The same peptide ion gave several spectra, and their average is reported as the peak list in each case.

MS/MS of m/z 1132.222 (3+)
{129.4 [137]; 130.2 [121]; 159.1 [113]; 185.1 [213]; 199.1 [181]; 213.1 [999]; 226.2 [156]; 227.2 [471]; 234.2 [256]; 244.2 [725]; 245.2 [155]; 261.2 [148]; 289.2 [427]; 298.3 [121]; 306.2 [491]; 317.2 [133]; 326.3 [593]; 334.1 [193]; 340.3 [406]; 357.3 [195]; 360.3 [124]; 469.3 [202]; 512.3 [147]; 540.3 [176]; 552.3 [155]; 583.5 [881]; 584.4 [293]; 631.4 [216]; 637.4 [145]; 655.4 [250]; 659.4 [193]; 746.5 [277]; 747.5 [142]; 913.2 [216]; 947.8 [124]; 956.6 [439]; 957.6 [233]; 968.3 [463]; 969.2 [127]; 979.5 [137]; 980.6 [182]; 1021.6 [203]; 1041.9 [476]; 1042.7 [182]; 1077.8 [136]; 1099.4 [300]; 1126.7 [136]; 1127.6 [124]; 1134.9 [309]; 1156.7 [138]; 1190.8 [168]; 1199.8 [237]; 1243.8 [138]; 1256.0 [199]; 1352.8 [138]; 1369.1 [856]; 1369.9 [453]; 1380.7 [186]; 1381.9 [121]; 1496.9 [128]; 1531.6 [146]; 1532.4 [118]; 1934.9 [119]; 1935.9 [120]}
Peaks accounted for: 159.1 imm(W), 226.2 y2-H2O, 227.2 y2-NH3, 244.2 y2, 306.2 a2, 334.1 b2, 340.3 y3-NH3, 357.3 y3, 469.3 y4-NH3, 583.5 y5, 584.4 y5 M+1, 631.4 a5, 659.4 b5, 746.5 y6, 747.5 y6 M+1, 913.2 y25+++, 956.6 y8, 957.6 y8 M+1, 968.3 y18++, 980.6 b8-H2O, 1021.6 y28+++, 1041.9 y19++, 1099.4 y20++, 1134.9 y21++, 1156.7 y10, 1243.8 y11, 1256.0 y23++, 1369.1 y25++, 1380.7 y12, 1381.9 y12 M+1, 1531.6 y28++, 1934.9 y18, 1935.9 y18 M+1
ID: WFPDLPELEADFPAGTIDHSAEPIYPELPK
P(correct): 99%
Modified residues: none
Monoisotopic mass: 3393.6445 Da
Intensity explained: 59%
Backbone bonds with an ion: 15 of 29
Order not fixed by the main ion series: W1-F2, P3-L5, P6-E7, L8-E9, P13-D18, A21-E22, P23-I24, P26-E27, P29-K30

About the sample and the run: The specimen is from Zea mays. The peptide ions were fragmented by HCD. MS2 resolution: low (0.5 m/z tolerance).